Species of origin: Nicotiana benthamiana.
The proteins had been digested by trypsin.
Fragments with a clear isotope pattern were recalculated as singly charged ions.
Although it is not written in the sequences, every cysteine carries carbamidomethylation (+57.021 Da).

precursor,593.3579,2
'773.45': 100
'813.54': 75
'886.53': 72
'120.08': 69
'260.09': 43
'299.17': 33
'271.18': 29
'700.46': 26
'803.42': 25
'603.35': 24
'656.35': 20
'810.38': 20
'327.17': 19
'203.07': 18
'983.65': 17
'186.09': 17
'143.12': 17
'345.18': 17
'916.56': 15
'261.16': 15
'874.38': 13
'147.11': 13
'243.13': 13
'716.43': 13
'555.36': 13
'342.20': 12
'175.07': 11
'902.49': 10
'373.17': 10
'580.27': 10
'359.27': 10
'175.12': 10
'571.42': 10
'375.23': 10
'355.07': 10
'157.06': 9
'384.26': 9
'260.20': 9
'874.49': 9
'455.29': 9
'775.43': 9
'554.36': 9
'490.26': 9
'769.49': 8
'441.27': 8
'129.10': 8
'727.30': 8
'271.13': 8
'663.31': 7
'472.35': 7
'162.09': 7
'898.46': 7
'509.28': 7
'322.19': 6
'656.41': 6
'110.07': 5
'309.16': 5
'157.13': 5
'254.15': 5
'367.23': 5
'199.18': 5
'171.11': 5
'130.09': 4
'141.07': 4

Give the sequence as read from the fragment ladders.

With m/z 593.3579 and charge 2+, the precursor has a neutral mass of 1184.701 Da.

y series read C-terminus first; origin at water plus a proton (19.018):
y1 147.11: +128.09 = K
y2 260.20: +113.09 = L/I
y3 359.27: +99.07 = V
y4 472.35: +113.08 = L/I
y5 571.42: +99.07 = V
y6 700.46: +129.04 = E
y7 813.54: +113.08 = L/I
y9 983.65: +170.11 = a gap, perhaps A + V, or G + L/I
How far from the last y ion to MH+? 202.06 = a gap, perhaps A + M, or D + S

Take a proton (1.007) as the start and read the b series from the N-terminus:
b2 203.07: +202.06 = a gap, perhaps A + M, or D + S
b3 260.09: +57.02 = G
b4 373.17: +113.08 = L/I

Together the steps give <gap 202.06>GLLEVLVLK, with each open stretch written as its mass. Any L could be I.

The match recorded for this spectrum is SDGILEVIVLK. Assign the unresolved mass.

- SD: calculated 202.059, observed 202.06
Its calculated mass is 1184.702 Da, and the precursor gives 1184.701.

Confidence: very high
Annotated peaks: 129.10 [y1-18]; 130.09 [y1-17]; 147.11 [y1]; 175.07 [a2]; 203.07 [b2]; 260.09 [b3]; 260.20 [y2]; 342.20 [internal LEV]; 345.18 [a4]; 359.27 [y3]; 373.17 [b4]; 441.27 [internal EVIV]; 455.29 [internal ILEV]; 472.35 [y4]; 571.42 [y5]; 700.46 [y6]; 813.54 [y7]; 983.65 [y9]